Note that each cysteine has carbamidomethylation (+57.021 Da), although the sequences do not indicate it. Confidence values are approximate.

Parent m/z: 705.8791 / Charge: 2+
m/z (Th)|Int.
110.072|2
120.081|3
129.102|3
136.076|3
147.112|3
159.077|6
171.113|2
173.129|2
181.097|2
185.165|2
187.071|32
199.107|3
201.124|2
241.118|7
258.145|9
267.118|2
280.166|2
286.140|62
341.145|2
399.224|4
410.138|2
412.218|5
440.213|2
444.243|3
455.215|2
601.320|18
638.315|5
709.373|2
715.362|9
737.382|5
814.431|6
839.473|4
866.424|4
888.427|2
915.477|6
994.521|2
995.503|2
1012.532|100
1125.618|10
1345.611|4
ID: DAVLPTVNPEVEK, firm
Modifications: none
Explained intensity: 86%
Protein match: Sugar phosphate transporter domain-containing protein (SMACR_02508, A0A8S8ZQ41)
Organism: Sordaria macrospora
Observed mass: 1409.744 Da
Order not shown by the fragments: D1-A2, P9-E12
What each peak is:
y1-H2O: 129.10
y1: 147.11
a2: 159.08
int. AV: 171.11
int. TV-CO: 173.13
int. PT-H2O: 181.10
b2: 187.07
int. PT: 199.11
int. TV: 201.12
a3: 258.15
b3: 286.14
int. NPE: 341.15
b4: 399.22
int. PTVN: 412.22
int. VNPE: 440.21
int. PEVE: 455.22
y5: 601.32
int. PTVNPE: 638.32
y6: 715.36
y7: 814.43
y8: 915.48
y9-H2O: 994.52
y9-NH3: 995.50
y9: 1012.53
y10: 1125.62

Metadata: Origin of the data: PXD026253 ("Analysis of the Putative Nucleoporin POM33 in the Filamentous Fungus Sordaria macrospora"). Sample from Sordaria macrospora. Conditions of this sample: material: mycelium; medium: biomalt maize medium (BMM), liquid; time: 3 days growth; extract: anti-TagRFP-T pulldown, in-gel tryptic digest. The peptides result from digestion with trypsin. Instrument | Q Exactive HF. Fragment m/z values are singly charged equivalents where a charge could be assigned, and as recorded otherwise.